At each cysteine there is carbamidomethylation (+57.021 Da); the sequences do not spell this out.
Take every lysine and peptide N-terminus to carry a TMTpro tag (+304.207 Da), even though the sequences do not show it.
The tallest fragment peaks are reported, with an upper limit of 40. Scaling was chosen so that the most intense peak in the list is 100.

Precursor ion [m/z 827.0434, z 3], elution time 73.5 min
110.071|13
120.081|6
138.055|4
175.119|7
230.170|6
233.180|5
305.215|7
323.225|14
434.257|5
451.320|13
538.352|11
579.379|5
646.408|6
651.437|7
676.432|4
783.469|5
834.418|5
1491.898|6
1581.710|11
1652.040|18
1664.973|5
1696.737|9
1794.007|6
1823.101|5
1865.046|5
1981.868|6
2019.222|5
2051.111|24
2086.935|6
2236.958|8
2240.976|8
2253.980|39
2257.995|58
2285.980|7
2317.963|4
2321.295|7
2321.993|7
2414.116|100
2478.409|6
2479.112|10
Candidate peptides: {"ELGDDCNFGPALGEVGEAM(ox)R and a sodium ion in place of a proton (+21.982 Da), position not fixed by the fragments": "30%", "ESGGDSDGQQALGETDHCRR": "5%"}
Different peptides fit this precursor.
Precursor neutral mass: 2478.108 Da
Identified fragments for the leading candidate:
ion	m/z
imm F	120.081
y1+	175.119
whole tag	305.215
b1+	434.257
b5+	834.418
y15-CH4SO+	1581.710
y16-CH4SO+	1696.737
y19-CH4SO+	1981.868
b17+	2086.935
precursor+	2479.112

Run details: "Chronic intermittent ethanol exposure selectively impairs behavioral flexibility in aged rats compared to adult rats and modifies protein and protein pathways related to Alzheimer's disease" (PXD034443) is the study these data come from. The sample comes from Rattus norvegicus. Recorded for this sample: material: hippocampus; time: aged (70 weeks old at start); tmt mix: ethanol gavage and water gavage rats; fraction: 10. Proteolytic enzyme: trypsin. Acquired on Q Exactive HF.